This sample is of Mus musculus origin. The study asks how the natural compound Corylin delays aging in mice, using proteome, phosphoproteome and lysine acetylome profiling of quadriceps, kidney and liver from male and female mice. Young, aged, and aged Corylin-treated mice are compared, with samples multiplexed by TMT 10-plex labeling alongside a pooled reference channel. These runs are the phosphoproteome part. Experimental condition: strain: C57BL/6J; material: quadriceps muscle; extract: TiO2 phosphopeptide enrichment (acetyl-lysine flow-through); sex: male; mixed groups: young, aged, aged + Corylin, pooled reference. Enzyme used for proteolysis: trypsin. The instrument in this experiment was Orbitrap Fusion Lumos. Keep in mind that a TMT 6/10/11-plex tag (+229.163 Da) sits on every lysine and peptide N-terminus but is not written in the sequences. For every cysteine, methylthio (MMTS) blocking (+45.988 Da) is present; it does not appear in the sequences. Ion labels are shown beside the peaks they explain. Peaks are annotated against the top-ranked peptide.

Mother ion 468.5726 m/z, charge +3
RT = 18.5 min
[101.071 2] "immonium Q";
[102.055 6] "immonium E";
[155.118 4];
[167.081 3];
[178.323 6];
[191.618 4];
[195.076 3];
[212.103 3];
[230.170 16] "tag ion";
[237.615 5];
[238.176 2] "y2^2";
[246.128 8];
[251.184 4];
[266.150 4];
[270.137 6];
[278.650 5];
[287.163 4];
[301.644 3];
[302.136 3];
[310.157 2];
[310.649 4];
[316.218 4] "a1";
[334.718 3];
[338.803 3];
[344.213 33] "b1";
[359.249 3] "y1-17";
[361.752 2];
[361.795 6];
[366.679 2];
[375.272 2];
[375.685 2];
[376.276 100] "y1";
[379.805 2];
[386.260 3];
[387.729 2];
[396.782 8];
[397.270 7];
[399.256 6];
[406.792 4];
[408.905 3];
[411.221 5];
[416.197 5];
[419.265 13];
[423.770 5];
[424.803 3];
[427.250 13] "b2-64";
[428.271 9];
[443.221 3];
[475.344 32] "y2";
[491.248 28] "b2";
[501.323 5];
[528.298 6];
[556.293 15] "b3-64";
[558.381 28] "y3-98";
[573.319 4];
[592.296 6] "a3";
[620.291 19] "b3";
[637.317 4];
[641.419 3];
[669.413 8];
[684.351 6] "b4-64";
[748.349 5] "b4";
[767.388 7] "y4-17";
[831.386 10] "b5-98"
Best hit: NM[Oxidation]EQT[Phospho]VK
Est. probability: 0.99
Could also be: n/a
Modifications: oxidation on M2 and phosphorylation on T5; Elemental formula: C50[13C]8H101N12[15N]2O21PS; Share of listed intensity explained: 62%; Backbone bonds with an ion: 6 of 6; Precursor neutral mass: 1402.696 Da